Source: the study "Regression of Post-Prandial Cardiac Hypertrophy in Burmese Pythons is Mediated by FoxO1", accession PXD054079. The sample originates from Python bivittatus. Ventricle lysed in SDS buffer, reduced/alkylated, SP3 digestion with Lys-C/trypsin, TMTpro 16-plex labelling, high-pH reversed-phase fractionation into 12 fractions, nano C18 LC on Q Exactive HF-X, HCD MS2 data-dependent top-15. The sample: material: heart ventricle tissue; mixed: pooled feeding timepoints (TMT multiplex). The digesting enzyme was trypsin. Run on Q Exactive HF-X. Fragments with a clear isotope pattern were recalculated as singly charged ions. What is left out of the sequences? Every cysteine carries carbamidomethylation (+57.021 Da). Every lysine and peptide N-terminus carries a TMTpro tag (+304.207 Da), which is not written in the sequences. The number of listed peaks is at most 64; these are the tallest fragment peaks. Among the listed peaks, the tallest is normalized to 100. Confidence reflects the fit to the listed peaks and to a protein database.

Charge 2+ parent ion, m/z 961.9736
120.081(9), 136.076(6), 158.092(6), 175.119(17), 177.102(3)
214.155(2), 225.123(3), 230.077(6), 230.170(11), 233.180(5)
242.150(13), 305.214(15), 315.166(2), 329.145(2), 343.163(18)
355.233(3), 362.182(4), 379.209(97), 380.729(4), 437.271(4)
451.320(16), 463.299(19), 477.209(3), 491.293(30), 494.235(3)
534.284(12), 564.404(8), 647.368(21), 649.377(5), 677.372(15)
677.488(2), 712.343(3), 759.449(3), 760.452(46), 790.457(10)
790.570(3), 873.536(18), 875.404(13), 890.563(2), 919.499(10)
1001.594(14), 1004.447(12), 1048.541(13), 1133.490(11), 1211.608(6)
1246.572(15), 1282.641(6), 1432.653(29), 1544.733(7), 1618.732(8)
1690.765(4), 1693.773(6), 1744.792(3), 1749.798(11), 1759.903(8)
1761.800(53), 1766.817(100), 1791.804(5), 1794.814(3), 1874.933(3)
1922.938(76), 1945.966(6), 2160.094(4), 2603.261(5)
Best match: WWIEEYAFDGFR
Est. probability: 0.99
Formula: C88[13C]7H124N18[15N]2O23
Calculated monoisotopic mass: 1921.9324 Da
Intensity explained: 50%
Bond coverage: 10 of 11
Source protein: 1,4-alpha-glucan-branching enzyme-like (LOC103048980, A0A9F2REZ2)
Species: Python bivittatus
Observed mass: 1921.933 Da
Order not fixed by the main ion series: G10-F11
Explained peaks:
120.081(9) = immonium F, 136.076(6) = immonium Y, 158.092(6) = y1-17, 175.119(17) = y1, 177.102(3) = n/a
214.155(2) = n/a, 225.123(3) = n/a, 230.077(6) = n/a, 230.170(11) = n/a, 233.180(5) = n/a
242.150(13) = n/a, 305.214(15) = intact tag, 315.166(2) = n/a, 329.145(2) = n/a, 343.163(18) = n/a
355.233(3) = n/a, 362.182(4) = y3-17, 379.209(97) = y3, 380.729(4) = n/a, 437.271(4) = n/a
451.320(16) = n/a, 463.299(19) = a1, 477.209(3) = y4-17, 491.293(30) = b1, 494.235(3) = y4
534.284(12) = n/a, 564.404(8) = n/a, 647.368(21) = n/a, 649.377(5) = a2, 677.372(15) = b2
677.488(2) = n/a, 712.343(3) = y6, 759.449(3) = n/a, 760.452(46) = n/a, 790.457(10) = b3
790.570(3) = n/a, 873.536(18) = n/a, 875.404(13) = y7, 890.563(2) = n/a, 919.499(10) = b4
1001.594(14) = n/a, 1004.447(12) = y8, 1048.541(13) = b5, 1133.490(11) = y9, 1211.608(6) = b6
1246.572(15) = y10, 1282.641(6) = b7, 1432.653(29) = y11, 1544.733(7) = b9, 1618.732(8) = n/a
1690.765(4) = n/a, 1693.773(6) = n/a, 1744.792(3) = n/a, 1749.798(11) = n/a, 1759.903(8) = n/a
1761.800(53) = n/a, 1766.817(100) = n/a, 1791.804(5) = n/a, 1794.814(3) = n/a, 1874.933(3) = n/a
1922.938(76) = precursor, 1945.966(6) = n/a, 2160.094(4) = n/a, 2603.261(5) = n/a